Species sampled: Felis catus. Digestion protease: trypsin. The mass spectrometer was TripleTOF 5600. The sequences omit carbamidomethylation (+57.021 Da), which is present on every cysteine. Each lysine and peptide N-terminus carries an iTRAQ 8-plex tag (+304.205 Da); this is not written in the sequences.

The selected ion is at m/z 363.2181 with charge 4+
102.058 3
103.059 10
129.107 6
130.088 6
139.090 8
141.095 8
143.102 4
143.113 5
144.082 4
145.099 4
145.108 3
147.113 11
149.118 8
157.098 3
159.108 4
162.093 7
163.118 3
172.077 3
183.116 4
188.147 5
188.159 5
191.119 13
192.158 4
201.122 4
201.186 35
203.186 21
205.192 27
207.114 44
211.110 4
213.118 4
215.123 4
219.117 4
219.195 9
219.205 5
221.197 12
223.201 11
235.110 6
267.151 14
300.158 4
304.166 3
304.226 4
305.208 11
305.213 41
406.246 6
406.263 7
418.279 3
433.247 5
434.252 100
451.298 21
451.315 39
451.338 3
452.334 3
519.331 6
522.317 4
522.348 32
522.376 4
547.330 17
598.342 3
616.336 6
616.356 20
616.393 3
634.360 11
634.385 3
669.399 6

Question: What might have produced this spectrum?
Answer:
1. ELSFFAK | 99%

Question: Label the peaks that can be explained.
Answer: 305.208 [whole tag], 406.263 [a1], 434.252 [b1], 451.315 [y1], 519.331 [a2], 522.348 [y2], 547.330 [b2], 616.356 [b3-H2O], 634.360 [b3]

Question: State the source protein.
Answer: Isocitrate dehydrogenase [NADP] (IDH1, A0ABI7YFB6), residues 362 to 368.

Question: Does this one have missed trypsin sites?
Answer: None were missed.

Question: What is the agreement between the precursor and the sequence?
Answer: The expected m/z is 363.2195, making the error -3.8 ppm.